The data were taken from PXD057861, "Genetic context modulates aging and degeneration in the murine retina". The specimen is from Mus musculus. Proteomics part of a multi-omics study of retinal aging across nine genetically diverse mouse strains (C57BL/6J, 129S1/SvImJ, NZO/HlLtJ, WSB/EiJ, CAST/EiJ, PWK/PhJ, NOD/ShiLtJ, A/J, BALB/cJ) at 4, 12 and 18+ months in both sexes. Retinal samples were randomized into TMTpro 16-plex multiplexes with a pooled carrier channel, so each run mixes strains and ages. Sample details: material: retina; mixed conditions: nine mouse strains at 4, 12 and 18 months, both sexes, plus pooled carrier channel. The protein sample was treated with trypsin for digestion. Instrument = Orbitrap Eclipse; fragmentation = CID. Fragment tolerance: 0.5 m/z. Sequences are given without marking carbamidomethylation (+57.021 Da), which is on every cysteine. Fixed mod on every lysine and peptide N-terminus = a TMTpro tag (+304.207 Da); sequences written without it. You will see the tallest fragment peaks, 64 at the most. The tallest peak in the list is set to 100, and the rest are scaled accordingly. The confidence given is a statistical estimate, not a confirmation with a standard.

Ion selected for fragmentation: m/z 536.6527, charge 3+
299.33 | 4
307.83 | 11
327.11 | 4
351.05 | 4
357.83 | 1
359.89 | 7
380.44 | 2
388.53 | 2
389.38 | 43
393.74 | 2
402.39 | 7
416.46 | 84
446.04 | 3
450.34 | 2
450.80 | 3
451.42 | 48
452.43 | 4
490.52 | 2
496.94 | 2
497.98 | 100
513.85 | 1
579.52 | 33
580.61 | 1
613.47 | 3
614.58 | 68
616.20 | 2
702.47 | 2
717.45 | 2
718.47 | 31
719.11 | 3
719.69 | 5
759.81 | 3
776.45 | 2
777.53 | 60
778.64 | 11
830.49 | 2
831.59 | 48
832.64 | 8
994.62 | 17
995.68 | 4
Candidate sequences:
1) LNWIYYK 0.98
Mods: only the fixed ones
Theoretical neutral mass: 1606.9368 Da
Intensity explained: 90%
Bond coverage: 4 of 6
Protein: Retinoschisin (Rs1, Q9Z1L4)
Position in protein: 161-167
Species: Mus musculus
Neutral mass: 1606.936 Da
Peak labels: 307.83 = y2^2, 389.38 = y3^2, 416.46 = b4^2, 446.04 = y4^2, 451.42 = y1, 452.43 = y1 iso1, 497.98 = b5^2, 579.52 = b6^2, 614.58 = y2, 718.47 = b3, 777.53 = y3, 778.64 = y3 iso1, 831.59 = b4, 832.64 = b4 iso1, 994.62 = b5, 995.68 = b5 iso1